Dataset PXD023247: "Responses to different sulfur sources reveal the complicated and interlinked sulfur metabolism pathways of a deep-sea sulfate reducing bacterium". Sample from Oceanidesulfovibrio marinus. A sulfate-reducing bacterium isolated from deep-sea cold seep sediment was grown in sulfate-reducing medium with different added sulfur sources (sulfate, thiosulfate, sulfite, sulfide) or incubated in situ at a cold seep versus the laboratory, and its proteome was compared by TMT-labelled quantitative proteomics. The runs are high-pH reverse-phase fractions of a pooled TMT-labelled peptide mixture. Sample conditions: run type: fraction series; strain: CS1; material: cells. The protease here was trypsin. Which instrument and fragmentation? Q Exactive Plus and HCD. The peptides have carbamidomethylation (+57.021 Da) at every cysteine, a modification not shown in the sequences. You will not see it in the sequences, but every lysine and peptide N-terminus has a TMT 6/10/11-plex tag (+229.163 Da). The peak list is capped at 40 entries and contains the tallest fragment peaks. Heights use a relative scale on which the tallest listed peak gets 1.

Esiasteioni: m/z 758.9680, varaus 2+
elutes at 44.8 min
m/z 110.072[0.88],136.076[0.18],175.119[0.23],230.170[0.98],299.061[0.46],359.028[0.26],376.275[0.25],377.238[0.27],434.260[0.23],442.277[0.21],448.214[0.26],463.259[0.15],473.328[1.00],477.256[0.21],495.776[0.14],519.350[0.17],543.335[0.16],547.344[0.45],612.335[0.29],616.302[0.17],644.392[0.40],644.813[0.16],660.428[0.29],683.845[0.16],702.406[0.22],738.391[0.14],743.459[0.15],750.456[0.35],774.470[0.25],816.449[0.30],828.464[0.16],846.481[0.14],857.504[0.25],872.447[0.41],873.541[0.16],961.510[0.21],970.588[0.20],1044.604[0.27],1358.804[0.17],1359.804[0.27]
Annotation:
ion	m/z
whole tag	230.170
y1	376.275
b1	377.238
b2	434.260
y2	473.328
a3	519.350
b3	547.344
y4	644.392
b4	660.428
y5	743.459
parent-NH3++	750.456
b5	774.470
y6	857.504
b6	873.541
y7	970.588
b8	1044.604
Proposed sequence: FGIINVGNPK (prob. 99%)
Modifications: only the fixed ones
Theoretical neutral mass: 1515.9179 Da
Share of listed intensity explained: 49%
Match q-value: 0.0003
Species: Oceanidesulfovibrio marinus
Measured neutral mass: 1515.921 Da
Stretches of unproven order: G7-N8